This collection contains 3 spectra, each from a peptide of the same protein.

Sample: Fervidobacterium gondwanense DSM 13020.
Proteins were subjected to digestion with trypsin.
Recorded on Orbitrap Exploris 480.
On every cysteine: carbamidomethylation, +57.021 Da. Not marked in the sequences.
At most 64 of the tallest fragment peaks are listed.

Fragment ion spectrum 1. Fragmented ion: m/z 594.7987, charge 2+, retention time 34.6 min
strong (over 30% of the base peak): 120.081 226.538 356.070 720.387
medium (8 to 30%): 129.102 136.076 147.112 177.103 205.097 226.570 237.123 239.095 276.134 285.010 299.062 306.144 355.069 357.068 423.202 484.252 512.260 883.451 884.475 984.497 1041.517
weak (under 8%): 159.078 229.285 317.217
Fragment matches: 147.11 [y1 +K]; 317.22 [y3 +GL]; 720.39 [y7]; 883.45 [y8 +Y]; 984.50 [y9 +T]; 1041.52 [y10 +G]; 205.10 [b2 +FG]; 306.14 [b3 +T]; 129.10 [y1-18]; 512.26 [y10-18^2]; 177.10 [a2]; 159.08 [int GT]; 120.08 [imm. F]; 136.08 [imm. Y]
Assignment: FGTYSNTTGLK [99%]

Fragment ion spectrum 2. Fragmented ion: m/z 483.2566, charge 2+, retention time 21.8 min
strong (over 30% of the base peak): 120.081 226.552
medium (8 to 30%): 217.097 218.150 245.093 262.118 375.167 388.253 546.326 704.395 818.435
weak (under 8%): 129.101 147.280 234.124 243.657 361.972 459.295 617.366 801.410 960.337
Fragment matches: 218.15 [y2 +AK]; 388.25 [y4 +GI]; 459.30 [y5 +A]; 546.33 [y6 +S]; 617.37 [y7 +A]; 704.40 [y8 +S]; 818.44 [y9 +N]; 262.12 [b2 +FN]; 129.10 [y1-18]; 801.41 [y9-17]; 245.09 [b2-17]; 234.12 [a2]; 120.08 [imm. F]
Assignment: FNSASAGIAK [99%]

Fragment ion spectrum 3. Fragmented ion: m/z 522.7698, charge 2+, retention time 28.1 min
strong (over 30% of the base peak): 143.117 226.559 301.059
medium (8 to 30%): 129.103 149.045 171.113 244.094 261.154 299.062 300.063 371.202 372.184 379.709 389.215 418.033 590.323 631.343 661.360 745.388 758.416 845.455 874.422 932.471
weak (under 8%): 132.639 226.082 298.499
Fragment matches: 261.15 [y2 +NK]; 389.22 [y3 +Q]; 631.34 [y5 +EL]; 745.39 [y6 +N]; 874.42 [y7 +E]; 171.11 [b2 +GI]; 129.10 [y1-18]; 371.20 [y3-18]; 372.18 [y3-17]; 143.12 [a2]
Assignment: GIENELQNK [99%]
Likely also present: LSSPATLNSR (2+, m/z 523.29): 590.32 [y5]; 661.36 [y6]; 758.42 [y7]; 845.46 [y8]

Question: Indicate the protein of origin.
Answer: Uncharacterized protein (SAMN02745226_00394, A0A1M7S0B1).

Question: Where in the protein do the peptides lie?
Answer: GIENELQNK (92-100), FNSASAGIAK (231-240), FGTYSNTTGLK (746-756).

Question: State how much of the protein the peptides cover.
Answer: Together they cover 30 out of 830 residues (4%).